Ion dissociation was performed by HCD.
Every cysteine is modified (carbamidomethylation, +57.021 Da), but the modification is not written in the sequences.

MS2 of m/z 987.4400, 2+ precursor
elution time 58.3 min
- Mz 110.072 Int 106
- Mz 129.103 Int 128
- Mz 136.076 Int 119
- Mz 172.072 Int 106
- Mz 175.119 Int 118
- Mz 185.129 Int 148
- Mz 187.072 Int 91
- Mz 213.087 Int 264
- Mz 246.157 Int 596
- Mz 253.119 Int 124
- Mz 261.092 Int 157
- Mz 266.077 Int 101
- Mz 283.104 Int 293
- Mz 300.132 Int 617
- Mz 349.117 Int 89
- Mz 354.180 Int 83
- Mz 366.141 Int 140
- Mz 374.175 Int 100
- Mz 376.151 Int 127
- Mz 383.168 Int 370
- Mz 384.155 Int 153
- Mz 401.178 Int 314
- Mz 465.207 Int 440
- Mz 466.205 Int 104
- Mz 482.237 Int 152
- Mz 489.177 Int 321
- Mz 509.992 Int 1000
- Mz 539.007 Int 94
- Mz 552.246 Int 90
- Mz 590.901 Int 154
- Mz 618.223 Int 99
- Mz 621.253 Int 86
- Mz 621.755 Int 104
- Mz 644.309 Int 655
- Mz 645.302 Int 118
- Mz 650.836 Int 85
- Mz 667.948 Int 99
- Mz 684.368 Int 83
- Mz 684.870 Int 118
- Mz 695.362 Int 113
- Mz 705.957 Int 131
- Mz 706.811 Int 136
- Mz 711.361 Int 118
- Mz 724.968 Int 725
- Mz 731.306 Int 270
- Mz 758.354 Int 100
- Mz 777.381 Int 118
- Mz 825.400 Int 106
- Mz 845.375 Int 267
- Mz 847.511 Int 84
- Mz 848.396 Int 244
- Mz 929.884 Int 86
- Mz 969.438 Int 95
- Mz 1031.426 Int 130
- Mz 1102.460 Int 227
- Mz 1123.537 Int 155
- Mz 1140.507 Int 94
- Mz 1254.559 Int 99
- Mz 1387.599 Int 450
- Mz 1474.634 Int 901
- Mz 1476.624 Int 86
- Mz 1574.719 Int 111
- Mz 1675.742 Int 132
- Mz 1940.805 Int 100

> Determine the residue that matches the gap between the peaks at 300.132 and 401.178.
Gap 101.046: threonine (T), residue mass 101.048.

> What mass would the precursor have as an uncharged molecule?
1972.865 Da, the result of (m/z minus 1.00728) times 2.

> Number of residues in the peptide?
A total of 18 residues.

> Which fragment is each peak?
489.177	y4
618.223	y5
731.306	y6
1031.426	y8
1102.460	y9
1387.599	y12
1474.634	y13
172.072	b2
300.132	b3
401.178	b4
644.309	b7
283.104	b3-NH3
383.168	b4-H2O
384.155	b4-NH3
482.237	b5-H2O
110.072	H immonium

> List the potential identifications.
  NGQTVSGLDANWLEHMSD [0.99]

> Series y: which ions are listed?
y4, y5, y6, y8, y9, y12 and y13.